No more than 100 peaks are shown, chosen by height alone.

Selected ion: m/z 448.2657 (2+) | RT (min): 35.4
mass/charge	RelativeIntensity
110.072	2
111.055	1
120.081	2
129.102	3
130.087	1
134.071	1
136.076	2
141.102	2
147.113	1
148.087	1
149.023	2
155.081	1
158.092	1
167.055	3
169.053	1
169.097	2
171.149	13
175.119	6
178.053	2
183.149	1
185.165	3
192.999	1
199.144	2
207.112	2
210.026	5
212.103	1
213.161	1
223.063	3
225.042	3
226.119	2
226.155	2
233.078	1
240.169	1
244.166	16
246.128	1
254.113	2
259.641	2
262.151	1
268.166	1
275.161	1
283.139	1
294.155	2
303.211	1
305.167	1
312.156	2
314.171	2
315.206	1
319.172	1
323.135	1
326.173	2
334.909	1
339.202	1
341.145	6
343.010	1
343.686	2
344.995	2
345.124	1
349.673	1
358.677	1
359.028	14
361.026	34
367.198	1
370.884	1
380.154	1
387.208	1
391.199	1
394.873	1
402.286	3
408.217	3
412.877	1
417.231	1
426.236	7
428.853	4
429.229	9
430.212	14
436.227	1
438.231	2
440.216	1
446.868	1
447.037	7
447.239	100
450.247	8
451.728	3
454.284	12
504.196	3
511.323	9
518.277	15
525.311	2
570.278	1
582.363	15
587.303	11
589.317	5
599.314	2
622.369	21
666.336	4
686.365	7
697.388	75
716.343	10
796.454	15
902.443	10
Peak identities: y1 147.11, y2 244.17, y5 511.32, y6 582.36, y7 697.39, y8 796.45, b2 199.14, b3 314.17, y1-18 129.10, y1-17 130.09, y2-18 226.16, b4-18 367.20, a2 171.15, AGP internal 226.12, GPL internal 268.17, AGPL internal 339.20, DAGP internal 341.15
Shortlist:
1. VVDAGPLPK (high)
Intensity explained: 30%; Bond coverage: 6 of 8; Species: Chlamydomonas reinhardtii

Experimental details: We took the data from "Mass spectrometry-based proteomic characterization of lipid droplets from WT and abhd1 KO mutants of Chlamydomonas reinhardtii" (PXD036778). Species sampled: Chlamydomonas reinhardtii. Experimental condition: material: isolated lipid droplets; treatment: nitrogen starvation; genotype: abhd1-2 knockout. Digestion was done with trypsin. Instrument | Q Exactive HF.